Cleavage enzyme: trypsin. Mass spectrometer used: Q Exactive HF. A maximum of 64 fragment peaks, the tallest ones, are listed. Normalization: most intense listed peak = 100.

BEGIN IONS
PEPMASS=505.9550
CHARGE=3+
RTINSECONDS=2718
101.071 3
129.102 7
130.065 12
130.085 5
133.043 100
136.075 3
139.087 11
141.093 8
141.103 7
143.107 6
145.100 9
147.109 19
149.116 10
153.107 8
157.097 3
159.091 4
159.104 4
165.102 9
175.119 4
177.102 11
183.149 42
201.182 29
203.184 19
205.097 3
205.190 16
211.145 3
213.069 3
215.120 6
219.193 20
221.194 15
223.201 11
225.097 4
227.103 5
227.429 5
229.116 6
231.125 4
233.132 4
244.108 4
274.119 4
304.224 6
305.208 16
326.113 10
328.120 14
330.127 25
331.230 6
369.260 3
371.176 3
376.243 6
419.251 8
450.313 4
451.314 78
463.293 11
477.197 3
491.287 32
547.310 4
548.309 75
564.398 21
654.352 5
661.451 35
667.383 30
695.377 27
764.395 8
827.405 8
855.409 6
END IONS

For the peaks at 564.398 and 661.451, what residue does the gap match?
Here the gap is 97.053, a match for proline (P) with its residue mass of 97.053.

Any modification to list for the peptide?
Yes. Reportable: an iTRAQ 8-plex tag on the N-terminus, carbamidomethylation on C4 and an iTRAQ 8-plex tag on K7.

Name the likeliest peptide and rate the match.
(itraq8)-WGFC(cam)PIK(itraq8) (very strong)

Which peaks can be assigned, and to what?
immonium C(cam) at 133.043 | immonium W at 159.091 | whole tag at 305.208 | y_3++ at 331.230 | y_1+ at 451.314 | a_1+ at 463.293 | b_1+ at 491.287 | b_2+ at 548.309 | y_2+ at 564.398 | y_3+ at 661.451 | a_3+ at 667.383 | b_3+ at 695.377 | b_4+ at 855.409

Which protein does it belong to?
C-type mannose receptor 2 (MRC2, A0A452DUZ6), residues 222 to 228; it is shared, with other genes numbering 1.

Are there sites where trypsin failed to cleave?
No, none.

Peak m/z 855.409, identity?
What appears at m/z 855.409 is b_4+, namely the first 4 residues (WGFC), charge 1+.

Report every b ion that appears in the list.
b1, b2, b3 and b4.